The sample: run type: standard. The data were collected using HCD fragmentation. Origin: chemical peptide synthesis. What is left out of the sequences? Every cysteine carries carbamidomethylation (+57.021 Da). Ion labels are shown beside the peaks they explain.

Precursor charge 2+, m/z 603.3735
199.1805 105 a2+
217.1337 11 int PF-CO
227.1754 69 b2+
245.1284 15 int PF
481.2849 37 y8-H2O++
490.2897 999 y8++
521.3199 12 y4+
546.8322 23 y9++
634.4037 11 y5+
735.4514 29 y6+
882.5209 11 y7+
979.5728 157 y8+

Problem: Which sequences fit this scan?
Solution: IIPFTIAFKR, 99%

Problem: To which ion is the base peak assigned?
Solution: The peak at m/z 490.2897 is the ion y8++, which here means the last 8 residues (PFTIAFKR), charge 2+.

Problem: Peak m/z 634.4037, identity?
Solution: That peak, m/z 634.4037, is y5+: the last 5 residues (IAFKR), charge 1+.

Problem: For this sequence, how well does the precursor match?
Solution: The mass error is -0.6 ppm, as the calculated m/z is 603.3739.

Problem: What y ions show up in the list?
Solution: y4, y5, y6, y7, y8 and y9.